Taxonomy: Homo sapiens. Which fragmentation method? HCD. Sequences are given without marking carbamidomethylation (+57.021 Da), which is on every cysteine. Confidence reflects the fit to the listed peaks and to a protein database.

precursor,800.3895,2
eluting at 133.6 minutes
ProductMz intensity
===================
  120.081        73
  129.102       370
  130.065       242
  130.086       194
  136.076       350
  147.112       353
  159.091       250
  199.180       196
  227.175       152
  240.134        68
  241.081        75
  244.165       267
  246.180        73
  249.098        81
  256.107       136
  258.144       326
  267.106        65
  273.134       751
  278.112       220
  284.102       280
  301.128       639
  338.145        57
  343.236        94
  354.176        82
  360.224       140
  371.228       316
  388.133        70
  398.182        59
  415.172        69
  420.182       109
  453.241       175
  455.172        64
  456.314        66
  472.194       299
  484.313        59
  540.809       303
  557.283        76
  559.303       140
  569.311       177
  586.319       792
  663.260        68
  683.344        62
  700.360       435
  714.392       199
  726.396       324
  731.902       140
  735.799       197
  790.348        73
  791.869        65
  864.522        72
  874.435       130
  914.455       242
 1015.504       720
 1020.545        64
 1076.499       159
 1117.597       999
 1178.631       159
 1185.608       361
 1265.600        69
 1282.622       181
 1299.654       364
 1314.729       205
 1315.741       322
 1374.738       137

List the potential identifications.
NWNGITDVNPENVK (confident, 99%)

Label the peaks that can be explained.
586.319 y5 | 273.134 a2 | 1015.504 y9 | 301.128 b2 | 700.360 y6 | 129.102 y1-H2O | 1299.654 y12 | 1185.608 y11 | 147.112 y1 | 472.194 b4 | 284.102 b2-NH3 | 159.091 imm W | 914.455 y8 | 130.086 y1-NH3 | 1282.622 y12-NH3 | 360.224 y3 | 246.180 y2 | 415.172 b3 | 791.869 prec-NH3^2+

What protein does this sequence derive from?
Nucleolar pre-ribosomal-associated protein 1 (URB1, O60287), residues 279 to 292.